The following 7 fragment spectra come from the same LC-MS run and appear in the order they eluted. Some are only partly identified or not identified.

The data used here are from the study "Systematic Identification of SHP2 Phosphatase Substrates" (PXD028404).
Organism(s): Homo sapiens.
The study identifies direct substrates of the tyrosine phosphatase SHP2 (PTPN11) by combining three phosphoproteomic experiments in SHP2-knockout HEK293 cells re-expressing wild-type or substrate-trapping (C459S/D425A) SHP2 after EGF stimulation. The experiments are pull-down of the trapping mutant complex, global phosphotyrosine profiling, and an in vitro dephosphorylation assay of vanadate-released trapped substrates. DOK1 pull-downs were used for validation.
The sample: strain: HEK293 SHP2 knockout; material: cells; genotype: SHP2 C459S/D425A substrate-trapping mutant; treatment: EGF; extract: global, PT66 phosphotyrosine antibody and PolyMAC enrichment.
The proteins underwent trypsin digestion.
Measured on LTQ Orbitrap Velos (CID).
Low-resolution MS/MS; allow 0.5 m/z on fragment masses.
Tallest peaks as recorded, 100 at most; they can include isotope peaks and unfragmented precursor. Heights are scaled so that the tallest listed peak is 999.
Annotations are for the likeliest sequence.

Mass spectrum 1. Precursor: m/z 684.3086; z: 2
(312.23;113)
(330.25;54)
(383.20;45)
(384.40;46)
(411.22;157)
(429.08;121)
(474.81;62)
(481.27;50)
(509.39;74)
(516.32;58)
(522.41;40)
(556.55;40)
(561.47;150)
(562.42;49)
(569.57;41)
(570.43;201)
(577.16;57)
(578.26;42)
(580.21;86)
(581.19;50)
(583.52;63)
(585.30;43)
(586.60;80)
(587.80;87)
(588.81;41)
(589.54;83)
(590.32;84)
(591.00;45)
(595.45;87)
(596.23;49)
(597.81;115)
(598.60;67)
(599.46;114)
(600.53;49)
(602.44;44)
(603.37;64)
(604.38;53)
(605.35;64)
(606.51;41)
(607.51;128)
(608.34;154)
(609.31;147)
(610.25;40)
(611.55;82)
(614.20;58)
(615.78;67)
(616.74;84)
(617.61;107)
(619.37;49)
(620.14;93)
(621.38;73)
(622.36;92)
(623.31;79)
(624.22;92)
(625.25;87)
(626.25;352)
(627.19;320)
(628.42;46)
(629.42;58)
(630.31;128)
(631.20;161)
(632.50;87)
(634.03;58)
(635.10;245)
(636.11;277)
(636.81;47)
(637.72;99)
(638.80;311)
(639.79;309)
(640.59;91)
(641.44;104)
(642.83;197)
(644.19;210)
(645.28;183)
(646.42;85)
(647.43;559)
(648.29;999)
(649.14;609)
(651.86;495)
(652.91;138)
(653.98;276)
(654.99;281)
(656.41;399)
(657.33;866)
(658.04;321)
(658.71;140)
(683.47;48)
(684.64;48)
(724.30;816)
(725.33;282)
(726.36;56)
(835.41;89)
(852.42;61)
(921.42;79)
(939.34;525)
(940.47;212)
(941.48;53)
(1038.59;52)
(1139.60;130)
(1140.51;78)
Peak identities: 724.30 y6, 852.42 y7 +Q, 939.34 y8 +S, 1139.60 y10 +TV, 570.43 y10²⁺, 330.25 b3 +VET, 429.08 b4 +V, 516.32 b5 +S, 644.19 b6 +Q, 921.42 y8-H2O, 411.22 b4-H2O or y3, 626.25 y6-H3PO4 or b6-H2O, 725.33 y6 13C, 1140.51 y10 13C
Possible sequences:
1. VETVSQPSES(ph)PK, 0.85
2. VETVSQPS(ph)ESPK, 0.10
The doubt is over which residue is modified.

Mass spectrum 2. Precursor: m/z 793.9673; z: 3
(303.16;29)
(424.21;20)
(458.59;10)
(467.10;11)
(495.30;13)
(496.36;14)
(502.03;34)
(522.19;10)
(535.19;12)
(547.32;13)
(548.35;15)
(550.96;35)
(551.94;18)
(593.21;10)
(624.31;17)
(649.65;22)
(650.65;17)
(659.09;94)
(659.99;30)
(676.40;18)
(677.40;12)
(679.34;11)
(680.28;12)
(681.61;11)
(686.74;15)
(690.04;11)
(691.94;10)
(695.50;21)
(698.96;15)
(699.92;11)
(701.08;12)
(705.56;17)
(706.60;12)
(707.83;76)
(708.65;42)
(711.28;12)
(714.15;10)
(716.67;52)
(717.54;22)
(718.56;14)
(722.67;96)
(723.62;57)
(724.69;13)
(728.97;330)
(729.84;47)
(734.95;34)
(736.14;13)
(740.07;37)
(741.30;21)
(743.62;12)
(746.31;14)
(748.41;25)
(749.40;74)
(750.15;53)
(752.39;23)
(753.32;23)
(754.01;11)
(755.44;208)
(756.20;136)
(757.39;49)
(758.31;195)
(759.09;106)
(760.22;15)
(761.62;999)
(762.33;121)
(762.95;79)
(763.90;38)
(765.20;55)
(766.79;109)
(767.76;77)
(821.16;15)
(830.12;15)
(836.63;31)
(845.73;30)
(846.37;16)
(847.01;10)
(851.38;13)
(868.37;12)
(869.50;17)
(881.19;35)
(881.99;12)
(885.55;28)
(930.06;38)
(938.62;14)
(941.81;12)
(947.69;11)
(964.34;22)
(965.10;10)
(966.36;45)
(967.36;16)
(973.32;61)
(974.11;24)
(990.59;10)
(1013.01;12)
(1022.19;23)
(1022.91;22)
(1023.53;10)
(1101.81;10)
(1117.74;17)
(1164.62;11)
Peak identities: none
Possible sequences: unknown

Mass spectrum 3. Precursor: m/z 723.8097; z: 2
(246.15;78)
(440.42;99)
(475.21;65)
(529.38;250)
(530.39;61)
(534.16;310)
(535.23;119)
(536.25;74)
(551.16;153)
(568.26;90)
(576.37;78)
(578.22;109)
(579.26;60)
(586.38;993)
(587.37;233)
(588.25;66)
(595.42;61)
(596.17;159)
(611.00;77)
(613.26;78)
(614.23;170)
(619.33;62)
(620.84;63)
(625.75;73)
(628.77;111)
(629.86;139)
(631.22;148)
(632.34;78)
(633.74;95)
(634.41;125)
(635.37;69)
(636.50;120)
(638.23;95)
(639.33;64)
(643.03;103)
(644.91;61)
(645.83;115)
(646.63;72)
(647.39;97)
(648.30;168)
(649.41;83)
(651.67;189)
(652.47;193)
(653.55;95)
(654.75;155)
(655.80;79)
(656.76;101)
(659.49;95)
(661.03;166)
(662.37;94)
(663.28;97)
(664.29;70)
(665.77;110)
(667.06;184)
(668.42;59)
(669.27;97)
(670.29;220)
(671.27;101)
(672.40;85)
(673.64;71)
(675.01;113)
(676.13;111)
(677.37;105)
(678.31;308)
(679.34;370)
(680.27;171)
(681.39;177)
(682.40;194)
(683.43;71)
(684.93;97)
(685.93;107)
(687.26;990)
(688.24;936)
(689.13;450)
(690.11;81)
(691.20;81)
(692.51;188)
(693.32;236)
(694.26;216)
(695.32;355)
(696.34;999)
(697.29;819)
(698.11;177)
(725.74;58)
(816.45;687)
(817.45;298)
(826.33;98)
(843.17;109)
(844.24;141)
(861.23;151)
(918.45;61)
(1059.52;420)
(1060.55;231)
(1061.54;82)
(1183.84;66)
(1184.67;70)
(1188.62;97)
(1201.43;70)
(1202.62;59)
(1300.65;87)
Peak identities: 246.15 y2 +VK, 529.38 y5 +PSV, 586.38 y6 +G, 816.45 y8 +TE, 1059.52 y9 +Y(ph), 1188.62 y10 +E, 695.32 y12²⁺ +SN, 631.22 b5, 861.23 b7 +TE, 918.45 b8 +G, 1201.43 b11 +PSV, 1300.65 b12 +V, 613.26 b5-H2O, 614.23 b5-NH3, 844.24 b7-NH3, 587.37 y6 13C, 632.34 b5 13C, 817.45 y8 13C, 1060.55 y9 13C, 1202.62 b11 13C
Possible sequences:
1. GSNEY(ph)TEGPSVVK, 0.99

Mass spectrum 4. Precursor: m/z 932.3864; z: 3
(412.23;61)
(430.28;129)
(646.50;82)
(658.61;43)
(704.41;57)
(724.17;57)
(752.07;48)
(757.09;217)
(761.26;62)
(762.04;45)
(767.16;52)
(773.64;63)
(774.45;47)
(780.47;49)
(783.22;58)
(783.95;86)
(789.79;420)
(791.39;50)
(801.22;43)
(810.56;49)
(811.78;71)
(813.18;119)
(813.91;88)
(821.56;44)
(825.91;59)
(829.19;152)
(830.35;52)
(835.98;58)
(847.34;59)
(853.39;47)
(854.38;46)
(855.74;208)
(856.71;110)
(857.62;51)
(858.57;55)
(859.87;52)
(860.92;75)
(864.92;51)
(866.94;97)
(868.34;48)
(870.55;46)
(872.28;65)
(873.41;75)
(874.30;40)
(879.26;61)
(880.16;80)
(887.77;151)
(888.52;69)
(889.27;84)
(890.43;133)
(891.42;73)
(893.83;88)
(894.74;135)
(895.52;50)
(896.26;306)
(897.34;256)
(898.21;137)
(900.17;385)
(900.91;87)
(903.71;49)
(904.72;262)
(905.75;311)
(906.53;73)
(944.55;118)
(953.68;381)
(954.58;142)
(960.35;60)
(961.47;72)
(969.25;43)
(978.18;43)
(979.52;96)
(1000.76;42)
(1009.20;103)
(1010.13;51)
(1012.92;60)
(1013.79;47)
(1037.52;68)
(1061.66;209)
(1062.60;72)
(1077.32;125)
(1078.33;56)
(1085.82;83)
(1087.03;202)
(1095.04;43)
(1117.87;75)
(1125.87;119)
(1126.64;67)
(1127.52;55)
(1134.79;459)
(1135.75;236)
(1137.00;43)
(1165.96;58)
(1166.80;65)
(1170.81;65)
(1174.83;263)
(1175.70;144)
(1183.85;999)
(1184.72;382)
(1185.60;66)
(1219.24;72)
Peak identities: 646.50 y6, 1077.32 y9 +PS(ph)S(ph), 953.68 y17²⁺, 1061.66 y19²⁺ +SE, 1183.85 y21²⁺ +PF, 789.79 y21³⁺, 430.28 b5, 761.26 b8 +PFS, 890.43 b9 +E, 979.52 y9-H3PO4, 1009.20 y18-H2O²⁺, 813.18 y22³⁺ or y7, 904.72 y17-H3PO4²⁺ or y16²⁺, 1134.79 y21-H3PO4²⁺ or y20²⁺, 900.17 parent-H3PO4³⁺, 891.42 b9 13C, 1078.33 y9 13C
Possible sequences:
1. GEGDAPFSEPGTTSTQRPS(ph)S(ph)PETATK, 0.50
2. GEGDAPFSEPGTTSTQRPSS(ph)PETAT(ph)K, 0.15
3. GEGDAPFSEPGTTSTQRPSS(ph)PET(ph)ATK, 0.10
The doubt is over which residue is modified.

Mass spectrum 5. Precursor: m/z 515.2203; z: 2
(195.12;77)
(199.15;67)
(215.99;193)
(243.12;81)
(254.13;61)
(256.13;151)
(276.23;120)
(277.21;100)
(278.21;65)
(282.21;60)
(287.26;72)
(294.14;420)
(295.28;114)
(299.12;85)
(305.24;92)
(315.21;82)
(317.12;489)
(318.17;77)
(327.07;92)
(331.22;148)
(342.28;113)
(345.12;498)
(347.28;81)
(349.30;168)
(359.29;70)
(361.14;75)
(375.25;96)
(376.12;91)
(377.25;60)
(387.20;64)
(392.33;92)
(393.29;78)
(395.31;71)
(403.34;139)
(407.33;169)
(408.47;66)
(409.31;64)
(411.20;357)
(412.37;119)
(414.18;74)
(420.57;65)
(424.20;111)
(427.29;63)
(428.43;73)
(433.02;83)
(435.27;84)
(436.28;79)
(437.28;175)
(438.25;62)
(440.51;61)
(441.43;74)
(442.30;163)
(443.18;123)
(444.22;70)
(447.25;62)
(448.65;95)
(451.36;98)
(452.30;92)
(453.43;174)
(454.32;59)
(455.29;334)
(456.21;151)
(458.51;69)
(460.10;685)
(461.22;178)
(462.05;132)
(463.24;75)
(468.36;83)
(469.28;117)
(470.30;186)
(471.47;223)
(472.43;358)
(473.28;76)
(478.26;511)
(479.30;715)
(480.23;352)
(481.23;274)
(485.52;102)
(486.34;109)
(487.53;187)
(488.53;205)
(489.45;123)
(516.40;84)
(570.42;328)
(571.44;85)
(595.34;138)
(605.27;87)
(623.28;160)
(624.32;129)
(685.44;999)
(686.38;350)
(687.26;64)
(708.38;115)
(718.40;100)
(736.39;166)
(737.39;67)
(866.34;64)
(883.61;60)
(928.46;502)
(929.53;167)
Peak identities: 294.14 y2 +FK, 407.33 y3 +L, 570.42 y4 +Y, 685.44 y5 +D, 928.46 y6 +Y(ph), 345.12 b2 +TY(ph), 460.10 b3 +D, 623.28 b4 +Y, 736.39 b5 +L, 276.23 y2-H2O, 327.07 b2-H2O, 605.27 b4-H2O, 317.12 a2, 408.47 y3 13C, 461.22 b3 13C, 571.44 y4 13C, 686.38 y5 13C, 737.39 b5 13C, 929.53 y6 13C
Possible sequences:
1. TY(ph)DYLFK, 0.99

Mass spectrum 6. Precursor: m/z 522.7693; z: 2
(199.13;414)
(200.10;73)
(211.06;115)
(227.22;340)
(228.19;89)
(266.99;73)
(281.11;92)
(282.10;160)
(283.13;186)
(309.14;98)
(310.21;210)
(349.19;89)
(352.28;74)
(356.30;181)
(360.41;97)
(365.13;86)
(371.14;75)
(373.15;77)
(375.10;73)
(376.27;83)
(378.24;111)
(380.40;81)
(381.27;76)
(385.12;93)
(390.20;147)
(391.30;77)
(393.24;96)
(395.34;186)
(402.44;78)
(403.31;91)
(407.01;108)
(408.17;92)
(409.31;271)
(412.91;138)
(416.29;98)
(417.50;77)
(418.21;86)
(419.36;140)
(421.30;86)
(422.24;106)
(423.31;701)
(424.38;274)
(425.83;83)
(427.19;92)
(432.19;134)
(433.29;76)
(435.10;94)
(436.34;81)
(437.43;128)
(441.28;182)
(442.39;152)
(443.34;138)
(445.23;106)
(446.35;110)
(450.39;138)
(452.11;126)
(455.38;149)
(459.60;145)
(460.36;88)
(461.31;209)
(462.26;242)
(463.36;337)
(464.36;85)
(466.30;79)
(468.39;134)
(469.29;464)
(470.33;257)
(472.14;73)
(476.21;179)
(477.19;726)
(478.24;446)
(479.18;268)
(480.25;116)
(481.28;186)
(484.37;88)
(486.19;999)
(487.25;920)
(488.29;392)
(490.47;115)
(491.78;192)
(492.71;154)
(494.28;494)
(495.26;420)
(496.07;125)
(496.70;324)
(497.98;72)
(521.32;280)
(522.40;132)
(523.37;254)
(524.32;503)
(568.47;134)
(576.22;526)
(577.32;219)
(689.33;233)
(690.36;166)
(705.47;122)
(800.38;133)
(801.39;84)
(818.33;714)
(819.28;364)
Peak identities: 390.20 y2 +Y(ph)K, 477.19 y3 +S, 576.22 y4 +V, 689.33 y5 +I, 818.33 y6 +E, 466.30 y7²⁺ +L, 227.22 b2 +LL, 356.30 b3 +E, 469.29 b4 +I, 568.47 b5 +V, 373.15 y2-NH3, 800.38 y6-H2O, 199.13 a2, 577.32 y4 13C, 801.39 y6-H2O 13C, 819.28 y6 13C
Possible sequences:
1. LLEIVSY(ph)K, 0.90
2. LLEIVS(ph)YK, 0.10
The doubt is over which residue is modified.

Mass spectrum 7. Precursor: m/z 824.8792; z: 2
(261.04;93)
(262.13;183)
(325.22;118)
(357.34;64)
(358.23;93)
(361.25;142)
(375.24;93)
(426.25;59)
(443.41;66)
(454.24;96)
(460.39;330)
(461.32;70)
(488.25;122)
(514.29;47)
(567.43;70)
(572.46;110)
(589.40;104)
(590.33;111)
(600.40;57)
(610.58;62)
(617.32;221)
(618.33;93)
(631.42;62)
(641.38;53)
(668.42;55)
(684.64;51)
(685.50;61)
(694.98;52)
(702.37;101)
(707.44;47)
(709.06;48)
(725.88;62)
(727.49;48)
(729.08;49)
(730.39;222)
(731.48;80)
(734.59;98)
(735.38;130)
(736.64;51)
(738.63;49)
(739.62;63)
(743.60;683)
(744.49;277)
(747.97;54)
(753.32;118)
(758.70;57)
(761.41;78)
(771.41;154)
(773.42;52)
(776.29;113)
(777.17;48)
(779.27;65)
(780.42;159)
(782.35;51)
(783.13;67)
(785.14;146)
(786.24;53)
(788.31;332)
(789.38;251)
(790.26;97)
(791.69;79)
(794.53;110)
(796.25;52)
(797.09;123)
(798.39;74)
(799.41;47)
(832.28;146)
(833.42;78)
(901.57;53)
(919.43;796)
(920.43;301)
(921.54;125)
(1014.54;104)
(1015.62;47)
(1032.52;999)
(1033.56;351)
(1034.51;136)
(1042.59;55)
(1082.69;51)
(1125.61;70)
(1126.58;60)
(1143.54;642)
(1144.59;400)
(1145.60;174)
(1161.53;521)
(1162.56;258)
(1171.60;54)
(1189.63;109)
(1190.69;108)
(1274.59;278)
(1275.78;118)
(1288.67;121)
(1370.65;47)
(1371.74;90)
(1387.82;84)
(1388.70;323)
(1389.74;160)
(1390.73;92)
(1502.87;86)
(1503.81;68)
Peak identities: 262.13 y2 +DK, 361.25 y3 +V, 589.40 y5 +EV, 832.28 y6 +Y(ph), 919.43 y7 +S, 1032.52 y8 +L, 1161.53 y9 +E, 1274.59 y10 +I, 1388.70 y11 +N, 694.98 y11²⁺, 743.60 y12²⁺ +P, 261.04 b2 +YP, 375.24 b3 +N, 488.25 b4 +I, 617.32 b5 +E, 730.39 b6 +L, 1189.63 b9 +SY(ph)E, 1288.67 b10 +V, 358.23 b3-NH3, 600.40 b5-NH3, 1042.59 b8-H2O, 1171.60 b9-H2O, 702.37 a6, 460.39 y4 or y7²⁺, 572.46 y9-H2O²⁺ or y5-NH3, 618.33 b5 13C, 731.48 b6 13C, 833.42 y6 13C, 920.43 y7 13C, 1033.56 y8 13C, 1162.56 y9 13C, 1275.78 y10 13C, 1389.74 y11 13C
Possible sequences:
1. YPNIELSY(ph)EVVDK, 0.99